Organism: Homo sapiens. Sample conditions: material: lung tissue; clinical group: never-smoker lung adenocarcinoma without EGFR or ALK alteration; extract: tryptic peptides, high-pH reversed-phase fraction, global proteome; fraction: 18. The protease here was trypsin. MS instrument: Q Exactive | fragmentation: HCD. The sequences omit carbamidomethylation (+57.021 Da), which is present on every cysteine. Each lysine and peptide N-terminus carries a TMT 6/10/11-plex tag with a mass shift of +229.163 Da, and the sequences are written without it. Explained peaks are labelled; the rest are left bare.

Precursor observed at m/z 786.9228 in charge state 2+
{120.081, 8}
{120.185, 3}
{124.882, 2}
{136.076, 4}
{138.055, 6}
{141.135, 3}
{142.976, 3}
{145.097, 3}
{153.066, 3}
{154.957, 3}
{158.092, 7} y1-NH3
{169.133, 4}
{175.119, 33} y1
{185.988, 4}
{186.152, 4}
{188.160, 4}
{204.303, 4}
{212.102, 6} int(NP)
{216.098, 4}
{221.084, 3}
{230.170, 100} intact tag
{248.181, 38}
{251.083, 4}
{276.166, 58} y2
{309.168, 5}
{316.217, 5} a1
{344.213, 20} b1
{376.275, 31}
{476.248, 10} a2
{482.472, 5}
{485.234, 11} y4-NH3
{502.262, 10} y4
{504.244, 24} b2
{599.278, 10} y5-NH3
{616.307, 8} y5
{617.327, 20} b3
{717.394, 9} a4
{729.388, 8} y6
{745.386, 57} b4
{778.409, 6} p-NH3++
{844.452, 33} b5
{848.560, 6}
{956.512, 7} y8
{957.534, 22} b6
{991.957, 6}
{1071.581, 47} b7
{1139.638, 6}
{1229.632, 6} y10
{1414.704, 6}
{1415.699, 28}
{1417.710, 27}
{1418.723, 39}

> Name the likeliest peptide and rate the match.
NCLQVLNPETR
Match confidence: firm
Next best: none in contention